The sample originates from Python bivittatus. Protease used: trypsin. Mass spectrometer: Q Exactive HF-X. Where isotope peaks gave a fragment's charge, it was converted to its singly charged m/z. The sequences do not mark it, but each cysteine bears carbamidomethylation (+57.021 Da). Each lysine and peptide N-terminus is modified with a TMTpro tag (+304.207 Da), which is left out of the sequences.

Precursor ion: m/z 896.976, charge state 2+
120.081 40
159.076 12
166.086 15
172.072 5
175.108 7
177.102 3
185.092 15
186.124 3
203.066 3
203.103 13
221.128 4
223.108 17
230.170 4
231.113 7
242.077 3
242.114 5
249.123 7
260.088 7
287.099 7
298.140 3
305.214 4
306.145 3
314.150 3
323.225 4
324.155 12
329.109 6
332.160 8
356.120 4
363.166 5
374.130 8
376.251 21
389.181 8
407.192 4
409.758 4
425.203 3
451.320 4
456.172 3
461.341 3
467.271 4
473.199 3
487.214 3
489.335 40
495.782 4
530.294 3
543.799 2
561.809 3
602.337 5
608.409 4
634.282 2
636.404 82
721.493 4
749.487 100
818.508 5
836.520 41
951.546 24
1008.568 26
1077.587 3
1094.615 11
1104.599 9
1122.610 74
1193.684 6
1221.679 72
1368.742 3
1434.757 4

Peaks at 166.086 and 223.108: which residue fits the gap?
It works out to 57.022, which fits glycine (G) (residue mass 57.021).

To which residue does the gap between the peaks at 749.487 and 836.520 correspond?
Measured gap 87.033 versus residue mass 87.032: a match to serine (S).

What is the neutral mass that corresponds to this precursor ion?
A neutral mass of 1791.937 Da follows from (m/z − 1.00728) × 2.

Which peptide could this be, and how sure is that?
AIFLSDGNVFTTGF
Certainty: near certain, 99%

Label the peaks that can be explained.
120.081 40 immonium F
159.076 12 internal-TG
166.086 15 y1
172.072 5 internal-GN
175.108 7 internal-TT-CO
177.102 3 unassigned
185.092 15 internal-TT-H2O
186.124 3 unassigned
203.066 3 internal-SD
203.103 13 internal-TT
221.128 4 internal-FT-CO
223.108 17 y2
230.170 4 unassigned
231.113 7 internal-FT-H2O
242.077 3 internal-SDG-H2O
242.114 5 unassigned
249.123 7 internal-FT
260.088 7 internal-SDG
287.099 7 internal-DGN
298.140 3 unassigned
305.214 4 cleaved tag
306.145 3 y3-H2O
314.150 3 unassigned
323.225 4 unassigned
324.155 12 y3
329.109 6 unassigned
332.160 8 unassigned
356.120 4 unassigned
363.166 5 unassigned
374.130 8 internal-SDGN
376.251 21 b1
389.181 8 unassigned
407.192 4 y4-H2O
409.758 4 unassigned
425.203 3 y4
451.320 4 unassigned
456.172 3 unassigned
461.341 3 a2
467.271 4 unassigned
473.199 3 unassigned
487.214 3 unassigned
489.335 40 b2
495.782 4 unassigned
530.294 3 unassigned
543.799 2 unassigned
561.809 3 unassigned
602.337 5 unassigned
608.409 4 a3
634.282 2 unassigned
636.404 82 b3
721.493 4 a4
749.487 100 b4
818.508 5 b5-H2O
836.520 41 b5
951.546 24 b6
1008.568 26 b7
1077.587 3 unassigned
1094.615 11 a8
1104.599 9 b8-H2O
1122.610 74 b8
1193.684 6 a9
1221.679 72 b9
1368.742 3 b10
1434.757 4 unassigned

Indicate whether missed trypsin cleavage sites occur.
Missed sites: 0.

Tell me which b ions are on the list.
b1, b2, b3, b4, b5, b6, b7, b8, b9 and b10.

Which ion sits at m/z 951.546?
It is b6 at m/z 951.546: the first 6 residues (AIFLSD), charge 1+.